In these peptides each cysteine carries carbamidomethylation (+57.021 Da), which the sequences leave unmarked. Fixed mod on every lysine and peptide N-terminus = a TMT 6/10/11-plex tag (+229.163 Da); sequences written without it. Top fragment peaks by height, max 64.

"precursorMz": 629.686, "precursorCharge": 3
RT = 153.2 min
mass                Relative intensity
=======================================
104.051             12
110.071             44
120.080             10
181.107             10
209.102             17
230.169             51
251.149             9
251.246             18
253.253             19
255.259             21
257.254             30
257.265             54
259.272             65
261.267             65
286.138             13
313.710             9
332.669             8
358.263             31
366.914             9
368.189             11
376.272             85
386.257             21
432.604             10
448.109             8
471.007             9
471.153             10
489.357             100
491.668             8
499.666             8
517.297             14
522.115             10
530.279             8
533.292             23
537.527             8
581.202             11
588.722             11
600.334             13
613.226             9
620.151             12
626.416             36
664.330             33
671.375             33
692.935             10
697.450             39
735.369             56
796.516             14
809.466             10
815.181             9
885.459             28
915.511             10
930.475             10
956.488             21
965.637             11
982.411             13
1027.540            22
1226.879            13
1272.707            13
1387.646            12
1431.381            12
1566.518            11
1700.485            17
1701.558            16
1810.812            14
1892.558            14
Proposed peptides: {"GVMM(+15.99)AVDAAVAHLK": "55%", "GVM(+15.99)MAVDAAVAHLK": "40%"}
Taxon: Mytilus galloprovincialis; Precursor neutral mass: 1886.036 Da
Assigned peaks (first sequence): {"imm. M": 104.051, "imm. H": 110.071, "cleaved tag": 230.169, "internal AVD": 286.138, "y3++": 313.710, "a2+": 358.263, "y1+": 376.272, "b2+": 386.257, "y2+": 489.357, "b3+": 517.297, "b4-CH4SO+": 600.334, "y3+": 626.416, "b4+": 664.330, "y4+": 697.450, "b5+": 735.369, "y5+": 796.516, "b7-CH4SO+": 885.459, "b9-CH4SO+": 1027.540}

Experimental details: Source species: Mytilus galloprovincialis. Sample conditions: material: oocytes; multiplexed conditions: seawater control, DMSO 1.5 M, ethylene glycol 1.5 M, each cryoprotectant with flash freezing or monitored slow freezing; fraction: 7. Enzyme: trypsin. Measurements were performed with LTQ Orbitrap Elite as the instrument.